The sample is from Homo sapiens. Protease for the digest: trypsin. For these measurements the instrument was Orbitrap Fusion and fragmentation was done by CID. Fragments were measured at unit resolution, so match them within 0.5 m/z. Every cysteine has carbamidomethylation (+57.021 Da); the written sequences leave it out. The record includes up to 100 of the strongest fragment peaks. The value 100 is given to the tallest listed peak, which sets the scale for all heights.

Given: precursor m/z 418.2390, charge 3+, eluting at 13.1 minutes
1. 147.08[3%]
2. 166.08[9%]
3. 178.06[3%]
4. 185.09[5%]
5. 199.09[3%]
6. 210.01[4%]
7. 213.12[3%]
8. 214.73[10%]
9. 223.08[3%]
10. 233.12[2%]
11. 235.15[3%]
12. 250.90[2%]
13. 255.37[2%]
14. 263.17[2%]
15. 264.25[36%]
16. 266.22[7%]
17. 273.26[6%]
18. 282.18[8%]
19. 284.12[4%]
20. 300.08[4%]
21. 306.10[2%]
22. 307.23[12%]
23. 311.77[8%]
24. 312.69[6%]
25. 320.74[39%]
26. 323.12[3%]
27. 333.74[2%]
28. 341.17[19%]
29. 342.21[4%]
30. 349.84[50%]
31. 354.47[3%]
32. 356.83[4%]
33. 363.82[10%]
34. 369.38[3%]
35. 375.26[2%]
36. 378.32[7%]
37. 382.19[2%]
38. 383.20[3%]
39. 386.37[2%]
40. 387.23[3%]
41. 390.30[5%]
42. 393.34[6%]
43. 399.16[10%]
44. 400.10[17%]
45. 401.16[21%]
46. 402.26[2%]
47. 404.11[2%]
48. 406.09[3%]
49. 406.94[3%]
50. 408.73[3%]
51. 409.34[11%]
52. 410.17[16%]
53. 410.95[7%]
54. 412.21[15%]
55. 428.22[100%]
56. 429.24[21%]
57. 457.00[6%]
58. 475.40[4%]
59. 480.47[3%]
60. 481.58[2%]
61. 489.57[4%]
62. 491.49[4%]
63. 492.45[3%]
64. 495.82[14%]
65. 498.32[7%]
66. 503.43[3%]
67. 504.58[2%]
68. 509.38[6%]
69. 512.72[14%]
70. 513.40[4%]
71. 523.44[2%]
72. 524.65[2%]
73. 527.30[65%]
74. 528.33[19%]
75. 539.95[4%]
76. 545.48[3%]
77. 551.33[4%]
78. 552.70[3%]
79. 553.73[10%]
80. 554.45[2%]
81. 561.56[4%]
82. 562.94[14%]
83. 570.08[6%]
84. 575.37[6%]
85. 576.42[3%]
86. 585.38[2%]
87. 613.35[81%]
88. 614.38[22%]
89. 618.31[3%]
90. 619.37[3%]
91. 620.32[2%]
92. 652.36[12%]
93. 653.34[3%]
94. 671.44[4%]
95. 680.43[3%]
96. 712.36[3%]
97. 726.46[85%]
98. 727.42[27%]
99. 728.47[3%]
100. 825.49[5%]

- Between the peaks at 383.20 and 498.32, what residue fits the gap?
  The spacing of 115.12 matches aspartate (D), whose residue mass is 115.03.

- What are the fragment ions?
  m/z 147.08: y1+
m/z 214.73: y4++
m/z 264.25: y5++
m/z 284.12: y2+
m/z 307.23: b5++
m/z 320.74: y6++
m/z 341.17: y3+
m/z 363.82: b6++
m/z 383.20: b3+
m/z 410.17: y4-H2O+
m/z 412.21: precursor-H2O+++
m/z 428.22: y4+
m/z 429.24: y4+ iso1
m/z 498.32: b4+
m/z 527.30: y5+
m/z 528.33: y5+ iso1
m/z 553.73: b10++
m/z 613.35: b5+
m/z 614.38: b5+ iso1
m/z 726.46: b6+
m/z 727.42: b6+ iso1
m/z 825.49: b7+

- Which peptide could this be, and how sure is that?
    LRIDDIVSGHK: 99%

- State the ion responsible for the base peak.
  Ion y4+ is the peak at m/z 428.22: the last 4 residues (SGHK), charge 1+.

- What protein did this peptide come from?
  T-complex protein 1 subunit gamma (CCT3, P49368), residues 517 to 527.